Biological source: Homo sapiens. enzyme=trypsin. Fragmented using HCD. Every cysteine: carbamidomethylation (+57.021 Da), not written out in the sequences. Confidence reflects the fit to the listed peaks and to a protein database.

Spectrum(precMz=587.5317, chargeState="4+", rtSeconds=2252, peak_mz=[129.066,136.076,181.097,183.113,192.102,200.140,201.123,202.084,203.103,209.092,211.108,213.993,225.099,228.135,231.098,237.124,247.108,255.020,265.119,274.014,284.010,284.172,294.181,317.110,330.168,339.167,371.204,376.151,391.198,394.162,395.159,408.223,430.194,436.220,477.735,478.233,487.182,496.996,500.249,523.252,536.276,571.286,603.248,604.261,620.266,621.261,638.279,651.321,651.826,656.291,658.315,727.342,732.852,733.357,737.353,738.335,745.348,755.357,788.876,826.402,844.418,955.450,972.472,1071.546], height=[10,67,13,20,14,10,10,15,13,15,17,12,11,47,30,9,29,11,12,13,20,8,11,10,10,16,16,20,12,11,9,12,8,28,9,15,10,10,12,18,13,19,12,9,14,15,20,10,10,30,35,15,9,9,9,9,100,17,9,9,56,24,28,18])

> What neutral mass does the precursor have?
The calculation (m/z − 1.00728) × 4 returns 2346.098 Da.

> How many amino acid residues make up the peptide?
It has 21 residues.

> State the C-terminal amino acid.
Lysine (K).

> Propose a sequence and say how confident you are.
EPLNSDVQYTEVQVSSAESHK [99%]

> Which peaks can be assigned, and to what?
[(136.076, "Y immonium"), (200.140, "int LN-CO"), (202.084, "int NS"), (203.103, "int TE-CO"), (209.092, "b2-H2O"), (225.099, "int SH"), (228.135, "int LN"), (231.098, "int TE"), (237.124, "int YT-CO"), (247.108, "int YT-H2O"), (265.119, "int YT"), (284.172, "y2"), (317.110, "int NSD"), (330.168, "int TEV"), (371.204, "y3"), (376.151, "int YTE-H2O"), (391.198, "int VQY"), (394.162, "int YTE"), (430.194, "int LNSD"), (436.220, "b4-H2O"), (477.735, "y9-H2O(2+)"), (478.233, "y9-NH3(2+)"), (500.249, "y4"), (523.252, "b5-H2O"), (536.276, "y10(2+)"), (571.286, "y5"), (638.279, "b6-H2O"), (651.321, "y12(2+)"), (651.826, "y12(2+)+i"), (656.291, "b6"), (658.315, "y6"), (727.342, "y7-H2O"), (732.852, "y13(2+)"), (733.357, "y13(2+)+i"), (737.353, "b7-H2O"), (738.335, "b7-NH3"), (745.348, "y7"), (755.357, "b7"), (826.402, "y8-H2O"), (844.418, "y8"), (955.450, "y9-NH3"), (972.472, "y9"), (1071.546, "y10")]

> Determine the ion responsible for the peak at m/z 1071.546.
m/z 1071.546 is y10: the last 10 residues (VQVSSAESHK), charge 1+.

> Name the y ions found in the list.
y2, y3, y4, y5, y6, y7, y8, y9, y10, y12 and y13.

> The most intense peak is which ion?
m/z 745.348 = y7; the last 7 residues (SSAESHK), charge 1+.